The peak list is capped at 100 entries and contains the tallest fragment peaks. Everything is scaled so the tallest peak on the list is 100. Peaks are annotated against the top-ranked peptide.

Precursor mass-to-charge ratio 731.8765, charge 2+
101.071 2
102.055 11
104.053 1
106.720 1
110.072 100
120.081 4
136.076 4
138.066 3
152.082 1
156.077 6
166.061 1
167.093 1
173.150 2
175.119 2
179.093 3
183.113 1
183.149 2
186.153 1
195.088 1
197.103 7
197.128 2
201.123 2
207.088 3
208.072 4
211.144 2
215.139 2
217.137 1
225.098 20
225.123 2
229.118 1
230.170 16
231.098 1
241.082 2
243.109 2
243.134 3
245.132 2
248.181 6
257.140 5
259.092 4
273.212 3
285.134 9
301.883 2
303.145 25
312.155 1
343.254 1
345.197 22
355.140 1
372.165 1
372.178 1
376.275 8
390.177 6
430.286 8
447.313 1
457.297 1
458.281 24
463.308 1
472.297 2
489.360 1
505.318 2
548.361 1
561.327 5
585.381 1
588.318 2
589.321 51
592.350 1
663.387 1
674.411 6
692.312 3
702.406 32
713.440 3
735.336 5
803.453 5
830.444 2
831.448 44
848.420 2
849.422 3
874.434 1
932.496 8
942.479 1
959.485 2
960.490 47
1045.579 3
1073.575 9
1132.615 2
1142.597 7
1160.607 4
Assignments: 303.145 -> y2+ +HF, 390.177 -> y3+ +S, 874.434 -> y7+, 345.197 -> b1+ +(tmt)-D, 458.281 -> b2+ +I, 589.321 -> b3+ +M, 702.406 -> b4+ +I, 831.448 -> b5+ +E, 960.490 -> b6+ +E, 1073.575 -> b7+ +L, 1160.607 -> b8+ +S, 285.134 -> y2-H2O+, 372.165 -> y3-H2O+, 942.479 -> b6-H2O+, 1142.597 -> b8-H2O+, 430.286 -> a2+, 561.327 -> a3+, 674.411 -> a4+, 803.453 -> a5+, 932.496 -> a6+, 1045.579 -> a7+, 1132.615 -> a8+, 183.113 -> internal-LS-H2O, 197.103 -> internal-SH-CO, 201.123 -> internal-LS, 207.088 -> internal-SH-H2O, 215.139 -> internal-IE-CO, 217.137 -> internal-IM-CO, 225.098 -> internal-SH, 225.123 -> internal-IE-H2O, 231.098 -> internal-EE-CO, 241.082 -> internal-EE-H2O, 243.134 -> internal-IE, 245.132 -> internal-IM, 259.092 -> internal-EE, 372.178 -> internal-IEE, 102.055 -> imm E, 104.053 -> imm M, 110.072 -> imm H, 120.081 -> imm F, 230.170 -> whole tag
Interpretation: (tmt)-DIMIEELSHF, 0.99
Precursor error: +0.5 ppm | Explained intensity: 83% | Cleavages seen: 8 of 9 | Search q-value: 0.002 | Protein's organism: Mus musculus | Observed mass: 1461.738 Da | Residues the ladder does not order: H9-F10

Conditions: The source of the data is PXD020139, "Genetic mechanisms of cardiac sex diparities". Species: Mus musculus. Protease: trypsin. Data were collected with HCD fragmentation on Q Exactive HF.